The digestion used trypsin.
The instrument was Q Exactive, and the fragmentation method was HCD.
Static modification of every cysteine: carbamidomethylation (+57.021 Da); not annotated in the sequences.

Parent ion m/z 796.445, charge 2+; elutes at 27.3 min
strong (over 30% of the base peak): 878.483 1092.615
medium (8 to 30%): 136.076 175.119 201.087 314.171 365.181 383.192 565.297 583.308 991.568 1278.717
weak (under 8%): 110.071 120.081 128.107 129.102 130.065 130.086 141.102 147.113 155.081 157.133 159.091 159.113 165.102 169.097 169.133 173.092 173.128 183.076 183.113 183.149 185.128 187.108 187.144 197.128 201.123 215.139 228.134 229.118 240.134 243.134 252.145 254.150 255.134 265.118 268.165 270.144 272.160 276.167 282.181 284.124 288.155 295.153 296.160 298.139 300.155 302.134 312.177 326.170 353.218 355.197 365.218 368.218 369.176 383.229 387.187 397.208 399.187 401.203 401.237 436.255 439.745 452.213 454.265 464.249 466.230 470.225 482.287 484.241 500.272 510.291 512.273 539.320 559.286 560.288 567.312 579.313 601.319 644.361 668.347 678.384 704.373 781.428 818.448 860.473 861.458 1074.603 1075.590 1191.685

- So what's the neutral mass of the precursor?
  By the relation M = (m/z − 1.00728) × 2, M is 1590.875 Da.

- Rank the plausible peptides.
  EALSVTIPLGEGIHR [firm]

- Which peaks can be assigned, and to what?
  110.07 H immonium, 157.13 internal AL-CO, 159.11 internal SV-CO, 169.10 internal SV-H2O, 173.09 a2+, 173.13 internal LS-CO, 175.12 y1+, 183.08 b2-H2O+, 183.11 internal LS-H2O, 185.13 internal AL, 187.11 internal SV, 187.14 internal TI-CO, 197.13 internal TI-H2O, 201.09 b2+, 201.12 internal LS, 215.14 internal TI, 254.15 internal ALS-H2O, 268.17 internal PLG, 270.14 internal SVT-H2O, 272.16 internal ALS, 288.16 internal SVT, 295.15 y2-NH3+, 296.16 b3-H2O+, 300.16 internal LGE, 312.18 y2+, 314.17 b3+, 383.19 b4-H2O+, 397.21 internal PLGE, 401.20 b4+, 401.24 internal LSVT, 439.75 y8++, 482.29 y4+, 500.27 b5+, 567.31 internal PLGEGI, 583.31 b6-H2O+, 601.32 b6+, 668.35 y6+, 781.43 y7+, 860.47 y8-H2O+, 861.46 y8-NH3+, 878.48 y8+, 991.57 y9+, 1074.60 y10-H2O+, 1075.59 y10-NH3+, 1092.62 y10+, 1191.69 y11+, 1278.72 y12+

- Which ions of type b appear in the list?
  b2, b3, b4, b5 and b6.

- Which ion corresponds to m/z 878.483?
  m/z 878.483 is y8+: the last 8 residues (PLGEGIHR), charge 1+.